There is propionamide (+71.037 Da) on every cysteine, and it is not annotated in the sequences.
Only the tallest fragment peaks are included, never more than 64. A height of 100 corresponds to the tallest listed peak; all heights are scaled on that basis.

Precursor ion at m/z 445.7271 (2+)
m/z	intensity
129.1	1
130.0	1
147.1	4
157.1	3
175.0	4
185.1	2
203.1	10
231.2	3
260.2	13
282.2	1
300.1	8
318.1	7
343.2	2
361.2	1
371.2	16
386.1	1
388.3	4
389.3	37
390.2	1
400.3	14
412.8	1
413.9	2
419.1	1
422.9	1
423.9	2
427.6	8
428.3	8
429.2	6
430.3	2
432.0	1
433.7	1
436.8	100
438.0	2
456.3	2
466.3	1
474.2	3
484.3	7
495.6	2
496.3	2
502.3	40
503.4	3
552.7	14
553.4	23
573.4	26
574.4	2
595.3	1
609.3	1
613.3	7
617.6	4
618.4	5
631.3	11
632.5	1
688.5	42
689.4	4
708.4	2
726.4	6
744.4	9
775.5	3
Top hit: N[Deamidated]SDAIEIK
Chance of being right: 0.99
Next best: none
Modifications: deamidation on N1
Molecular formula: C37H63N9O16
Precursor error: +0.4 ppm
Explained intensity: 74%
Cleavages seen: 7 of 7
Source protein: Oxidative stress glutamate synthase (CD630_08280, Q18A21)
Protein positions: 223-230
Organism: Clostridioides difficile
Precursor neutral mass: 889.440 Da
Order taken from the database: none
Assigned peaks:
147.1	y1
260.2	y2
389.3	y3
502.3	y4
573.4	y5
688.5	y6
775.5	y7
388.3	y7 2+
203.1	b2
318.1	b3
631.3	b6
744.4	b7
300.1	b3-H2O
371.2	b4-H2O
613.3	b6-H2O
726.4	b7-H2O
175.0	a2
474.2	a5
436.8	p-H2O 2+
390.2	y3 13C
503.4	y4 13C
574.4	y5 13C
632.5	b6 13C
689.4	y6 13C

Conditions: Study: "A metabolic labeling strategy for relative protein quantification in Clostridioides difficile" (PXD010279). Species: Clostridioides difficile 630. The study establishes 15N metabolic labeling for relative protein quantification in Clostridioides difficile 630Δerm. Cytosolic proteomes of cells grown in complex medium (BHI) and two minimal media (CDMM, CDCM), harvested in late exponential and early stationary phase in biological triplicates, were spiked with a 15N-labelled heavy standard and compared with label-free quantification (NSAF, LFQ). Sample conditions: strain: 630Δerm; material: cells; extract: cytosolic protein fraction; medium: brain heart infusion (BHI) complex medium; time: late exponential phase; internal standard: 15N-labelled cells grown on 15N-CDCM. The peptides come from proteins digested with trypsin. Setup: LTQ Orbitrap Velos, CID. Expect fragment mass errors of up to 0.5 m/z.